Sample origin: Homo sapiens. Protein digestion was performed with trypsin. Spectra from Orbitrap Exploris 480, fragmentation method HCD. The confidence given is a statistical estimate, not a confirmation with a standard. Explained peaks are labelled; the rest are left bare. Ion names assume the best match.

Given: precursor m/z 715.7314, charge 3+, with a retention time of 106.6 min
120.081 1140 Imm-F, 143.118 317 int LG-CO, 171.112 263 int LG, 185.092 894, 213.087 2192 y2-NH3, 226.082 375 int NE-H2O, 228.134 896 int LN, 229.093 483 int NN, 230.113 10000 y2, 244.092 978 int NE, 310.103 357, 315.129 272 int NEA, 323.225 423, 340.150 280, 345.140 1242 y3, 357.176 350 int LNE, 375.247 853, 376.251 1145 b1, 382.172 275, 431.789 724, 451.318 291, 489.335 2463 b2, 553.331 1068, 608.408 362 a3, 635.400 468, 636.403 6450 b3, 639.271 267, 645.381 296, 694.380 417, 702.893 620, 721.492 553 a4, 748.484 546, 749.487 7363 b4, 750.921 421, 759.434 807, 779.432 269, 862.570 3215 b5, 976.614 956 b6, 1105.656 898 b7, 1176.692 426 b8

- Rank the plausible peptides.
  - [TMTpro]-AIFILNEANNLGLLDPN (99%)